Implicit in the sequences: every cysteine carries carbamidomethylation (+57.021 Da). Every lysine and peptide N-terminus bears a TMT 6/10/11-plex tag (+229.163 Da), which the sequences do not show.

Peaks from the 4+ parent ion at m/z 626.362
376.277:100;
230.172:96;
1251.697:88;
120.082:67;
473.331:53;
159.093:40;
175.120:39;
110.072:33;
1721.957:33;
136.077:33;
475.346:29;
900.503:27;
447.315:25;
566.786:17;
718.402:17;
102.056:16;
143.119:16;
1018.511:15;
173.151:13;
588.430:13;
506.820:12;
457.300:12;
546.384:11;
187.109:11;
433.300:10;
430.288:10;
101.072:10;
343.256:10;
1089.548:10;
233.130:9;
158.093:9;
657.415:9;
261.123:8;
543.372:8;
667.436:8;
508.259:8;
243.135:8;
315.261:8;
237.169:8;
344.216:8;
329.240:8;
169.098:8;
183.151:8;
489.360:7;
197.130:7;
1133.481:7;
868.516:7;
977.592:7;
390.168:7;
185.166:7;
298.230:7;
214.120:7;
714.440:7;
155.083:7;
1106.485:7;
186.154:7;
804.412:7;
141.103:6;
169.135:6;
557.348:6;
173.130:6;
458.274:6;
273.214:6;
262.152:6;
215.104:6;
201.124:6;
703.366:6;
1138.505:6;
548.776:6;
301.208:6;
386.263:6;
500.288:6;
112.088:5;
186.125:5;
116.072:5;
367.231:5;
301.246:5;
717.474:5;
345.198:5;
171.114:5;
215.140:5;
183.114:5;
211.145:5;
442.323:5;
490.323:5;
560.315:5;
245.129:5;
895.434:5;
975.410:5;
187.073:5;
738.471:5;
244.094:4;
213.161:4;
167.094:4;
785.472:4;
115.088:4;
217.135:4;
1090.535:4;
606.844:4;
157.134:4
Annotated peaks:
102.056 imm. E
136.077 imm. Y
230.172 whole tag
244.094 internal GAD
301.246 a1+
329.240 b1+
376.277 y1+
390.168 internal PYE
430.288 b2+
475.346 y2+
543.372 b3+
588.430 y3+
657.415 b4+
714.440 b5+
717.474 y4+
785.472 b6+
900.503 b7+
977.592 y6+
Sequence: VTLNGADVNVLEAPYELVK, almost certain, 99%
Molecular formula: C108[13C]8H190N24[15N]2O34
Share of listed intensity explained: 30%
Backbone bonds with an ion: 12 of 18
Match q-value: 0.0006
Organism: Cupriavidus necator
Measured neutral mass: 2501.419 Da

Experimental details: This one is from Cupriavidus necator H16. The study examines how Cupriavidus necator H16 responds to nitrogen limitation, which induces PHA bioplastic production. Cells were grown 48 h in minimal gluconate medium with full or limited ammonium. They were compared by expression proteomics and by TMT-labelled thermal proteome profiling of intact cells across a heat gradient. Proteolysis: trypsin. The data come from Q Exactive. Charge deconvolution was applied to those fragments whose charge was readable.